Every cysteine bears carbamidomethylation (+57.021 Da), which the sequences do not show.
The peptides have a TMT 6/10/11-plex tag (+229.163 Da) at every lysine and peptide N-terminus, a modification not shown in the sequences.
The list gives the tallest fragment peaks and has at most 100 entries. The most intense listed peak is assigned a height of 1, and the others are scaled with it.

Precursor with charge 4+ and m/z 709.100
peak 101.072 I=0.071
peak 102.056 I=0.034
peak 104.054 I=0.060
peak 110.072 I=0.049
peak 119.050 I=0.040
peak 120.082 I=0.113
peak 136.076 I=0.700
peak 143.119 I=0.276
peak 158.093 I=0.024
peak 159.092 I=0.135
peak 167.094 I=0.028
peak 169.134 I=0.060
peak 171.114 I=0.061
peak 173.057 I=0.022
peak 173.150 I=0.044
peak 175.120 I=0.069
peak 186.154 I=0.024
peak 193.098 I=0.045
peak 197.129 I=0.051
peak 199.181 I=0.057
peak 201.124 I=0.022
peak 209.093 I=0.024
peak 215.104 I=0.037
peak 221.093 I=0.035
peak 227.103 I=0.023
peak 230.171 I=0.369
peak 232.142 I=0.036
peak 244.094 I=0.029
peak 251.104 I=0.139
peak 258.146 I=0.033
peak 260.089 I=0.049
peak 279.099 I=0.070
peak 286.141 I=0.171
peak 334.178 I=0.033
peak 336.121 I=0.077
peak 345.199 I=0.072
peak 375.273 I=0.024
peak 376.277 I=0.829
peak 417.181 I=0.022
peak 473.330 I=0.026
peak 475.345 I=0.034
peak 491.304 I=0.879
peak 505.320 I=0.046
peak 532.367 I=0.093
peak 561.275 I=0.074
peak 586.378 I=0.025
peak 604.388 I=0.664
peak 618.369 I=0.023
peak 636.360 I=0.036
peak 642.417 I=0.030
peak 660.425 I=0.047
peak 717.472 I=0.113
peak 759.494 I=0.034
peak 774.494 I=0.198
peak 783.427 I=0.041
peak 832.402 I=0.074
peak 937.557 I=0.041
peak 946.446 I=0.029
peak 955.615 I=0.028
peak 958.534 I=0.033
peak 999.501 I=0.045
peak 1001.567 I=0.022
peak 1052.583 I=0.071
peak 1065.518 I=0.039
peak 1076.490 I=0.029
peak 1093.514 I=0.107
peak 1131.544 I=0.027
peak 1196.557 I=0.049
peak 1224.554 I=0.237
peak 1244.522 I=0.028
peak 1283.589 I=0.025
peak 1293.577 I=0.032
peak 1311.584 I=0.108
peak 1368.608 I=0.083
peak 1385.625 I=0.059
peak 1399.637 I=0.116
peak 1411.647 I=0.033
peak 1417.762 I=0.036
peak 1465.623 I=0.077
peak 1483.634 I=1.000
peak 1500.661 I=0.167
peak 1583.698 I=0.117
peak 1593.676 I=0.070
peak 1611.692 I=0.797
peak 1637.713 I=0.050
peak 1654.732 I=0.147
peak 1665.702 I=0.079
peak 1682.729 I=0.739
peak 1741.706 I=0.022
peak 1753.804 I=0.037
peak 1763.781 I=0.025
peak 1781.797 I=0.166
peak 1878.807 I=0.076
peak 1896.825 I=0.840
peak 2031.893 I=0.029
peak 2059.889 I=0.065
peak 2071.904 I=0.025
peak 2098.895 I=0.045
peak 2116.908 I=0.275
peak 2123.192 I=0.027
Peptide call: DTDRDNFMSGDQAVDYGLIDK 0.99
Elemental formula: C115[13C]8H191N29[15N]2O43S
Theoretical neutral mass: 2832.3642 Da
Explained intensity: 85%
Backbone bonds with an ion: 18 of 20
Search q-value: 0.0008
Protein: ATP-dependent Clp protease proteolytic subunit (clpP, Q0KBK4)
Residues: 190-210
Taxon: Cupriavidus necator
Neutral mass: 2832.371 Da
Residues whose order the peaks leave open: T2-D3, R4-D5
Fragment annotation: {"b11": 1483.634, "y2": 491.304, "b15": 1896.825, "y1": 376.277, "b12": 1611.692, "b13": 1682.729, "Y immonium": 136.076, "y3": 604.388, "tag ion": 230.171, "internal AV-CO": 143.119, "b17": 2116.908, "b8": 1224.554, "y5": 774.494, "internal AVD": 286.141, "b14": 1781.797, "a13": 1654.732, "internal DY-CO": 251.104, "a12": 1583.698, "y4": 717.472, "F immonium": 120.082, "b9": 1311.584, "b7": 1093.514, "b10": 1368.608, "b13-NH3": 1665.702, "b11-H2O": 1465.623, "internal DYG": 336.121, "b15-H2O": 1878.807, "b3": 561.275, "b5": 832.402, "b1": 345.199, "y7": 1052.583, "Q immonium": 101.072, "b12-H2O": 1593.676, "internal DY": 279.099, "b16": 2059.889, "internal AV": 171.114, "M immonium": 104.054, "internal SGD": 260.089, "a8": 1196.557, "internal YG-CO": 193.098, "b17-H2O": 2098.895, "y6": 937.557, "a7": 1065.518, "internal VD": 215.104, "a14": 1753.804, "internal YG": 221.093, "internal YGL": 334.178, "b9-H2O": 1293.577, "b6": 946.446, "internal DQ": 244.094, "b7-NH3": 1076.490, "a16": 2031.893, "y3-H2O": 586.378, "a9": 1283.589, "b14-H2O": 1763.781, "internal GD": 173.057}

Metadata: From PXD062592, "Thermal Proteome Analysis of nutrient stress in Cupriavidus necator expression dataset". Sample from Cupriavidus necator H16. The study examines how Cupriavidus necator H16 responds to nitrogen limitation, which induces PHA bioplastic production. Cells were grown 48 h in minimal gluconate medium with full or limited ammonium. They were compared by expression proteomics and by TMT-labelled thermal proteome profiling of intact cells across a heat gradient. Sample conditions: strain: H16; material: cells. Protease: trypsin. Measurements were performed with Q Exactive as the instrument. Charge deconvolution was applied to those fragments whose charge was readable.